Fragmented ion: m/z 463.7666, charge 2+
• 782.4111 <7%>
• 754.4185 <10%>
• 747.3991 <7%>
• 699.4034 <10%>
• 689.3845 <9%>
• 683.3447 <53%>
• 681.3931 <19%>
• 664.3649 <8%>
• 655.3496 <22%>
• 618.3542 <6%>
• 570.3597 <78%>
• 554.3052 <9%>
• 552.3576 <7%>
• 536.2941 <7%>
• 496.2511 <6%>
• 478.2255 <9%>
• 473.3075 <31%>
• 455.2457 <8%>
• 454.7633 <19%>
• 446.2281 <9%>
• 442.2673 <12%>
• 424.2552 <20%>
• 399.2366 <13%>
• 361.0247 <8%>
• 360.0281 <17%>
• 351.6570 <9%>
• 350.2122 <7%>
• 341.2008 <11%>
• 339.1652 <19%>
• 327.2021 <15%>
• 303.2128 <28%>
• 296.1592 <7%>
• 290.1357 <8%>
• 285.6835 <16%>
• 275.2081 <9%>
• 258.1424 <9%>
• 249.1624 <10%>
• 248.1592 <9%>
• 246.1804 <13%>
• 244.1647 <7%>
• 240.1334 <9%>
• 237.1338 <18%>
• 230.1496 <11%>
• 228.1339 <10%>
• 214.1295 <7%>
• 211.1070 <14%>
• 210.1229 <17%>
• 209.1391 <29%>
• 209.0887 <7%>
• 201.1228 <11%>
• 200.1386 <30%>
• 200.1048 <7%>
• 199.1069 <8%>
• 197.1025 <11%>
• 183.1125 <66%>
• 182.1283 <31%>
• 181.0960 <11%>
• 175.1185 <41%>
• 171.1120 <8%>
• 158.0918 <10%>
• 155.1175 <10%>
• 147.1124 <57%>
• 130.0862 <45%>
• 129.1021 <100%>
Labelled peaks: 147.1124: y1, 275.2081: y2, 473.3075: y4, 570.3597: y5, 285.6835: y5^2+, 699.4034: y6, 228.1339: b2, 129.1021: y1-H2O, 130.0862: y1-NH3, 681.3931: y6-H2O, 341.2008: y6-H2O^2+, 210.1229: b2-H2O, 211.1070: b2-NH3, 339.1652: b3-H2O, 200.1386: a2, 454.7633: prec-H2O^2+, 296.1592: int. PPT, 327.2021: int. PTK, 424.2552: int. PPTK
Peptide call: QVEPPTKK
P(correct): 0.99
Error: -5.0 ppm | Backbone bonds with an ion: 5 of 7 | Protein: Elongation factor 1-delta (Eef1d, P57776) | Protein positions: 137-144 | Precursor neutral mass: 925.519 Da

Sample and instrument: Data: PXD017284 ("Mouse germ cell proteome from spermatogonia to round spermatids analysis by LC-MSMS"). The sample originates from Mus musculus. Sample details: material: male germ cells; fraction: fraction 1. The sample was digested using trypsin. Data were collected with HCD fragmentation on Q Exactive HF.